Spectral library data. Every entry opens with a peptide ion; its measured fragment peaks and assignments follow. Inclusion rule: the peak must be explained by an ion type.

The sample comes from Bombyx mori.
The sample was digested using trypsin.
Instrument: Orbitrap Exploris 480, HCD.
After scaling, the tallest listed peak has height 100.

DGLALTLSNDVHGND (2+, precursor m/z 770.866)
258.143[17.9%] "a3"
286.140[100.0%] "b3"
357.177[56.9%] "b4"
442.169[55.4%] "y4"
541.239[20.9%] "y5"
761.864[24.7%] "precursor-H2O++"
857.341[21.0%] "y8"
970.424[18.0%] "y9"
1054.447[11.8%] "y10-NH3"
1071.473[27.6%] "y10"
1184.557[12.9%] "y11"
1185.550[15.8%] "y11 iso1"
Match confidence: high